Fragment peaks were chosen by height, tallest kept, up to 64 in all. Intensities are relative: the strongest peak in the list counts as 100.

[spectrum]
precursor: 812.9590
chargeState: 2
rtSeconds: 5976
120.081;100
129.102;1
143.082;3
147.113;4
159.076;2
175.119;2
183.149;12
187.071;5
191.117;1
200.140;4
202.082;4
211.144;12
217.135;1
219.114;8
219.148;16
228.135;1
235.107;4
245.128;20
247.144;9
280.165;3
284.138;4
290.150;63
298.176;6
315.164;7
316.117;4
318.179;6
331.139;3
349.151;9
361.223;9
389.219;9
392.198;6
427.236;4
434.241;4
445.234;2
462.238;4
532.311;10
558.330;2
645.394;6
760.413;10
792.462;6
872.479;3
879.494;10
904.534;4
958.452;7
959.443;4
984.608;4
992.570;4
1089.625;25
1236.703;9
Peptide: AAFVFPLSFLSNLAK
Estimated probability: 99%
Modifications: none
Chemical formula: C80H121N17O19
Monoisotopic mass: 1623.9025 Da
Intensity explained: 83%
Neutral mass: 1623.903 Da
Marked peaks:
- 120.081: imm. F
- 129.102: y1-H2O
- 143.082: b2
- 147.113: y1
- 183.149: PL-CO internal
- 191.117: AF-CO internal
- 200.140: y2-H2O
- 202.082: SN internal
- 211.144: PL internal
- 217.135: FP-CO internal
- 219.114: AF internal
- 219.148: FV-CO internal
- 228.135: NL internal
- 235.107: SF internal
- 245.128: FP internal
- 247.144: FV internal
- 280.165: PLS-H2O internal
- 290.150: b3
- 298.176: PLS internal
- 315.164: LSN internal
- 318.179: AFV internal
- 361.223: a4
- 389.219: b4
- 462.238: FLSN internal
- 532.311: y5
- 558.330: PLSFL internal
- 645.394: y6
- 792.462: y7
- 879.494: y8
- 992.570: y9
- 1089.625: y10
- 1236.703: y11

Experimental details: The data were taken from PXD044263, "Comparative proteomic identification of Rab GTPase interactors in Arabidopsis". The sample derives from Arabidopsis thaliana. Conditions of this sample: strain: Col-0; material: roots; treatment: naphthyl acetic acid; dose: 5 µM; time: 3 days after treatment (17 days growth); medium: 0.3x Murashige and Skoog, 1% sucrose, liquid; extract: anti-GFP co-immunoprecipitation of crosslinked microsomes. The proteins underwent trypsin digestion. Measurements were performed with Q Exactive as the instrument.